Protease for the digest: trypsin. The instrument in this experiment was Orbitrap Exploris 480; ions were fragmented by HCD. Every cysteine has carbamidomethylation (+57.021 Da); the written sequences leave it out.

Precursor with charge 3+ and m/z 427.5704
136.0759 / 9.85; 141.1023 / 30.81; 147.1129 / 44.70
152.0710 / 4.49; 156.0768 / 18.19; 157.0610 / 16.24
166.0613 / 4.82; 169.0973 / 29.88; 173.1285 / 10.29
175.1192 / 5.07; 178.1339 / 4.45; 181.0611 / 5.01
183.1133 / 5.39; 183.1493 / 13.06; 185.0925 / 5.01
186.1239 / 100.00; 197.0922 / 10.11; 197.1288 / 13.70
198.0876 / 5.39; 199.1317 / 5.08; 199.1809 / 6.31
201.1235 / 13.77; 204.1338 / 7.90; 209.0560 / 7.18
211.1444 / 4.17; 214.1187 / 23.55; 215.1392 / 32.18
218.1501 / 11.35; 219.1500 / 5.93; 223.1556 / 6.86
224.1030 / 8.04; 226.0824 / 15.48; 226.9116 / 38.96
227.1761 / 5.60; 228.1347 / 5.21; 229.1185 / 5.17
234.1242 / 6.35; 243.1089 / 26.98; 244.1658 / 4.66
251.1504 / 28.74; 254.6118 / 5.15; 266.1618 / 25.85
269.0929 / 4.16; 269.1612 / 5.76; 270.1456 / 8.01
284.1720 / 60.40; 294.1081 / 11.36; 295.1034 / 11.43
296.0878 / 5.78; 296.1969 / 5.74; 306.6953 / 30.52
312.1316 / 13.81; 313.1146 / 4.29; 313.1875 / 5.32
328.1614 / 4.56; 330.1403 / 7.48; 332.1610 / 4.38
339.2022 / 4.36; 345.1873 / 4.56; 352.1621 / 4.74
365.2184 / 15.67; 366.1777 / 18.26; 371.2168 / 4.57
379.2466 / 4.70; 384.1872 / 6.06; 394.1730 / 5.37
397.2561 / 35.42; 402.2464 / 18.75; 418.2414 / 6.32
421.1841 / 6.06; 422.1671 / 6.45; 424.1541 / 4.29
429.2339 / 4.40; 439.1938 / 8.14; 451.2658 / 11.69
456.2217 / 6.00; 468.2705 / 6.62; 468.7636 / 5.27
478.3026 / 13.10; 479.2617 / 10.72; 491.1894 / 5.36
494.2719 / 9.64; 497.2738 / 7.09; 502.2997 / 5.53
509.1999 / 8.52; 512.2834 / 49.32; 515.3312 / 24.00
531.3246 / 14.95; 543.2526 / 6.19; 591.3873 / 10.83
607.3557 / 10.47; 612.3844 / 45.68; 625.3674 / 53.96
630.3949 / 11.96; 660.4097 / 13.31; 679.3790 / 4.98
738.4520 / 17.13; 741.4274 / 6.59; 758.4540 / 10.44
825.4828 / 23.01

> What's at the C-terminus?
The residue is lysine (K).

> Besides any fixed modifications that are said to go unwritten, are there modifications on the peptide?
Negative.

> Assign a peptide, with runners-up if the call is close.
NVNQSLLDLHK [near certain]

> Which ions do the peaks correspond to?
y1 = 147.1129, a2 = 186.1239, b2-NH3 = 197.0922, y3²⁺ = 199.1317, b2 = 214.1187, y2-H2O = 266.1618, y2 = 284.1720, internal-NQS-H2O = 312.1316, y5²⁺ = 313.1875, b3 = 328.1614, internal-NQS = 330.1403, internal-DLH = 366.1777, y3-H2O = 379.2466, y3 = 397.2561, internal-SLLD = 429.2339, b4-NH3 = 439.1938, b4 = 456.2217, y8-H2O²⁺ = 468.2705, y8-NH3²⁺ = 468.7636, internal-LDLH = 479.2617, y4-H2O = 494.2719, y4 = 512.2834, b5 = 543.2526, y5-H2O = 607.3557, y5 = 625.3674, y6 = 738.4520, y7 = 825.4828

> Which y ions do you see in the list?
y1, y2, y3, y4, y5, y6 and y7.

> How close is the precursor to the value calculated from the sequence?
The deviation from the calculated m/z of 427.5701 is +0.7 ppm.

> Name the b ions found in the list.
b2, b3, b4 and b5.

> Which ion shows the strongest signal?
It is a2 at m/z 186.1239: the first 2 residues (NV), charge 1+, minus CO.